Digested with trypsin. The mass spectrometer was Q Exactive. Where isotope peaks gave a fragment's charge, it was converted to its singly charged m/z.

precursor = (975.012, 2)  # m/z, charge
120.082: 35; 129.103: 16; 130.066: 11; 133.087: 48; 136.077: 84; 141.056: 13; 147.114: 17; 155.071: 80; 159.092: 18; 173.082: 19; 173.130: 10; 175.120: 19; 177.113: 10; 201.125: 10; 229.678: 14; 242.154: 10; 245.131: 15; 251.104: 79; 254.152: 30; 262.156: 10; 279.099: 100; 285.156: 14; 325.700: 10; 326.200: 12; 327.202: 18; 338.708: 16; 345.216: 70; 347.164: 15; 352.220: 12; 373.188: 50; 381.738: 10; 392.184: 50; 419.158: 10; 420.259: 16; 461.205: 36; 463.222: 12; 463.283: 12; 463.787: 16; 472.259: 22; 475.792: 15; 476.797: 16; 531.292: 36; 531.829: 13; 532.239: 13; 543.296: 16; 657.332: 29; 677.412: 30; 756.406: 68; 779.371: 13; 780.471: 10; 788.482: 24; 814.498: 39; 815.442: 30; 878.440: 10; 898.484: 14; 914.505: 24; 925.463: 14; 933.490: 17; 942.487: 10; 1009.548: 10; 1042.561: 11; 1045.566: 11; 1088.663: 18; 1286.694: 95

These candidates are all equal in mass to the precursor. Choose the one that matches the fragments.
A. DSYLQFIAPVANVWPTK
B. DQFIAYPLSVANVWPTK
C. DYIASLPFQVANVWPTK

Option C, DYIASLPFQVANVWPTK.

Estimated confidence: 99%
Fragment ions:
147.114	y(1)
345.216	y(3)
531.292	y(4)
815.442	y(7)
914.505	y(8)
1042.561	y(9)
1286.694	y(11)
279.099	b(2)
392.184	b(3)
463.222	b(4)
129.103	y(1)-H2O
327.202	y(3)-H2O
532.239	b(5)-H2O
251.104	a(2)
173.130	SL-CO internal
201.125	SL internal
245.131	PF internal
285.156	VAN internal
373.188	PFQ internal
472.259	PFQV internal
543.296	PFQVA internal
120.082	imm(F)
136.077	imm(Y)
159.092	imm(W)